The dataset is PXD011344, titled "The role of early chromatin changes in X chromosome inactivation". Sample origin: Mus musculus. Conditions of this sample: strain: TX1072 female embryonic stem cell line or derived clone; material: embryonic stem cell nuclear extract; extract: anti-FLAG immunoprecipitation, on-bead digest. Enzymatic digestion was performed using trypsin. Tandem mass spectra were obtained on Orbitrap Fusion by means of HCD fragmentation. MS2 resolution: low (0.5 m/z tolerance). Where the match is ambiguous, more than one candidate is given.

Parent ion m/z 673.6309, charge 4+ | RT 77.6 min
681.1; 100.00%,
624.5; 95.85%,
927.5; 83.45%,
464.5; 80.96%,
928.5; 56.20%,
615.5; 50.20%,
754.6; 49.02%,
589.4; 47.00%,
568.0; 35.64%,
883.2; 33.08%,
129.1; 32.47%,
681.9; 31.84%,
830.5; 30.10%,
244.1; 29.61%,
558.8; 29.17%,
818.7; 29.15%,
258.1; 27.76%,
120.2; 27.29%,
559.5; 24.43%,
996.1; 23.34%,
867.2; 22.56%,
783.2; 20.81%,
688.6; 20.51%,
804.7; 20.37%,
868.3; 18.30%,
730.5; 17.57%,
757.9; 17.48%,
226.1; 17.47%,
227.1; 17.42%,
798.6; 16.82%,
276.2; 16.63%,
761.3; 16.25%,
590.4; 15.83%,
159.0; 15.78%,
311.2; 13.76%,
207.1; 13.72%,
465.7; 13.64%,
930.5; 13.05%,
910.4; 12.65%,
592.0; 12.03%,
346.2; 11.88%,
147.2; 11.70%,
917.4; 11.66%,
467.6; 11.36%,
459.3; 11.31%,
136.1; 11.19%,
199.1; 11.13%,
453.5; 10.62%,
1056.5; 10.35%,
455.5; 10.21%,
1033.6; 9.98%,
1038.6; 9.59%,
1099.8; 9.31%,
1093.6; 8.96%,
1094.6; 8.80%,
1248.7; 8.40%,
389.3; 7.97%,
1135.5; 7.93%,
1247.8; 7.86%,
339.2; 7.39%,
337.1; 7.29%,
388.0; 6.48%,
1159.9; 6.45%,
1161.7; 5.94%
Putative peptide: KRHIGNDIVTIIFQEPGALPFTPK (very high, 99%)
Chemical formula: C125H199N33O33; Calculated mass: 2690.4908 Da; Precursor error: +1.4 ppm; Matched intensity: 58%; Bonds covered: 13 of 23; Protein's organism: Mus musculus; Neutral mass: 2690.494 Da; Order taken from the database: K1-H3, I4-V9, G17-L19, P20-F21
Peak assignments: 120.2 -> imm(F), 129.1 -> y1-H2O, 147.2 -> y1, 226.1 -> y2-H2O, 244.1 -> y2, 464.5 -> y9++, 568.0 -> b10++, 589.4 -> y5, 590.4 -> y5 13C, 624.5 -> b11++, 681.1 -> b12++, 754.6 -> b13++, 783.2 -> b21+++, 818.7 -> b14++, 830.5 -> y8, 883.2 -> b15++, 917.4 -> b8-NH3, 927.5 -> y9, 928.5 -> y9 13C, 1033.6 -> b9, 1038.6 -> y10-H2O, 1056.5 -> y10, 1135.5 -> y21++, 1247.8 -> b11